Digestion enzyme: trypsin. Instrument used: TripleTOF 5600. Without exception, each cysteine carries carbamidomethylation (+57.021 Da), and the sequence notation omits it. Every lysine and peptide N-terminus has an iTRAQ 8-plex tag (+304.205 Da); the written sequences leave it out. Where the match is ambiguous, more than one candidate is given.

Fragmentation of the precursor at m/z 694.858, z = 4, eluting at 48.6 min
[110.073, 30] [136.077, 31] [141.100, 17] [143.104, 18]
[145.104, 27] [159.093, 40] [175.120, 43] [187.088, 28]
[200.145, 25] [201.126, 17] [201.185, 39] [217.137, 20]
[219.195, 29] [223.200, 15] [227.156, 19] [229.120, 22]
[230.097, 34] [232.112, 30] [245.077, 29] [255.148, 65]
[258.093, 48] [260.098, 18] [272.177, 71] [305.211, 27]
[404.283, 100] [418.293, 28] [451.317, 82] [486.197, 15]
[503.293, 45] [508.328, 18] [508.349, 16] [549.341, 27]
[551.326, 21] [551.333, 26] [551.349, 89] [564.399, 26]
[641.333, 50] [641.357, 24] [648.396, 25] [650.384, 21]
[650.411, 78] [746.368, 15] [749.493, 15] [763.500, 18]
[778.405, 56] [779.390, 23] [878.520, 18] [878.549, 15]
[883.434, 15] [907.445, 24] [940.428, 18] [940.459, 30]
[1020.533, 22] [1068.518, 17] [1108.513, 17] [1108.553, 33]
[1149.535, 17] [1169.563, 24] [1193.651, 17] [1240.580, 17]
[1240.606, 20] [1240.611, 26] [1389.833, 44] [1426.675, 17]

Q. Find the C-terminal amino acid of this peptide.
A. R, arginine.

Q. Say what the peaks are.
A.
y(1) +R	175.120
y(4) +QSI	503.293
y(6) +QD	746.368
y(7) +H	883.434
y(8) +G	940.459
y(9) +Q	1068.518
y(10) +T	1169.563
y(11) +A	1240.606
b(1) +V	404.283
b(2) +F	551.349
b(3) +V	650.411
b(4) +L	763.500
b(5) +D	878.520
b(8) +EAD	1193.651
imm. H	110.073
whole tag	305.211

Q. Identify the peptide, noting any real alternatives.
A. VFVLDEADVMIATQGHQDQSIR (0.99)

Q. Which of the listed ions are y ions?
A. y1, y4, y6, y7, y8, y9, y10 and y11.

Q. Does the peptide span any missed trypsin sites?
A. Missed sites: 0.